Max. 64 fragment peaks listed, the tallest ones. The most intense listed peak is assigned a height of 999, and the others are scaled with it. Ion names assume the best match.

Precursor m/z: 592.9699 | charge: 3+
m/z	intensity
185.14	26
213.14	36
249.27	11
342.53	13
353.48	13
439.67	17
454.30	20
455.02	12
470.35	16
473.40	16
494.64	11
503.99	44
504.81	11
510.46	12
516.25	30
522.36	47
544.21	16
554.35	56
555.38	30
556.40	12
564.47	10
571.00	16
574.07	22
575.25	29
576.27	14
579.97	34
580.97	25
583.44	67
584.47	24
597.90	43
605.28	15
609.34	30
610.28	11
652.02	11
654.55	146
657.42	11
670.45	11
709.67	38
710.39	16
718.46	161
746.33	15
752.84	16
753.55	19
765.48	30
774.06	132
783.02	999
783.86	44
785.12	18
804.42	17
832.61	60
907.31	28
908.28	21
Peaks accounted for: a2 185.14 | b2 213.14 | y8^2 503.99 | y4 522.36 | y9^2 554.35 | b5 583.44 | b5 M+1 584.47 | y10^2 597.90 | y5 609.34 | y5 M+1 610.28 | y11^2 654.55 | y12^2 718.46 | y13-18^2 774.06 | y13^2 783.02 | y14^2 832.61
Candidates, best first: {"LVEQISTEMHSSFLR": "secure"}
Modifications: none
Formula: C77H125N21O25S
Bond coverage: 9 of 14
Source protein: Protein FAM136A (BEMITA_LOCUS13282, A0A9P0ANB6)
Position in protein: 4-18
Protein's organism: Bemisia tabaci

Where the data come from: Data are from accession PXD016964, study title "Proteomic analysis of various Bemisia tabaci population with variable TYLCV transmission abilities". Derived from Bemisia tabaci. Sample details: material: whole adult insects; medium: cotton seedlings. Digestion protease: trypsin. MS instrument: LTQ Orbitrap Velos. MS2 resolution: low (0.5 m/z tolerance).